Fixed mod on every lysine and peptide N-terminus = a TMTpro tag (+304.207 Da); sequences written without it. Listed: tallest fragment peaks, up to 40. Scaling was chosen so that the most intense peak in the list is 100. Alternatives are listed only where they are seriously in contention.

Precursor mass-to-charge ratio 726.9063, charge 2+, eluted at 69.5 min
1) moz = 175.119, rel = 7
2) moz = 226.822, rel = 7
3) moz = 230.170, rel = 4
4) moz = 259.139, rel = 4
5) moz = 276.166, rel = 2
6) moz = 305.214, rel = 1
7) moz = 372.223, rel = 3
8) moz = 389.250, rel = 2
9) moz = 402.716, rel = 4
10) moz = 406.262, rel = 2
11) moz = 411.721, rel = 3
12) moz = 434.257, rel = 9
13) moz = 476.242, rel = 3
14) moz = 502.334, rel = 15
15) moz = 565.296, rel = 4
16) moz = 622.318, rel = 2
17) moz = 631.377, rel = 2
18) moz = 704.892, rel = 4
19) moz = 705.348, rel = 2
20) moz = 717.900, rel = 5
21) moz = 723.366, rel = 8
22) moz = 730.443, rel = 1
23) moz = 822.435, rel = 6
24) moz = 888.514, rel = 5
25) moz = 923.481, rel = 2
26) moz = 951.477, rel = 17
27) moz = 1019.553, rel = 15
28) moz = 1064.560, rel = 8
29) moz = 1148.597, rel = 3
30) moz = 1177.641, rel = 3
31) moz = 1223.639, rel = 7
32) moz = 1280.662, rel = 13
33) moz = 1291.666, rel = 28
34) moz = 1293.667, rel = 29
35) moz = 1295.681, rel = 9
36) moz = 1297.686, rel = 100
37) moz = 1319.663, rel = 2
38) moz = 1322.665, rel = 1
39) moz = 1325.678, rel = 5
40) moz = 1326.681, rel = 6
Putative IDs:
1) EMGTVELLTR, 0.99
Mods: only the fixed ones | Theoretical neutral mass: 1451.7979 Da | Error: +0.1 ppm | Bond coverage: 9 of 9 | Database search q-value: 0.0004
Interpreted peaks: 175.119 y1, 259.139 y2-NH3, 276.166 y2, 305.214 whole tag, 372.223 y3-NH3, 389.250 y3, 406.262 a1, 434.257 b1, 502.334 y4, 565.296 b2, 622.318 b3, 631.377 y5, 705.348 b4-H2O, 717.900 precursor-H2O^2+, 723.366 b4, 730.443 y6, 822.435 b5, 888.514 y8, 923.481 a6, 951.477 b6, 1019.553 y9, 1064.560 b7, 1177.641 b8

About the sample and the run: enzyme=trypsin. The data come from Orbitrap Fusion Lumos.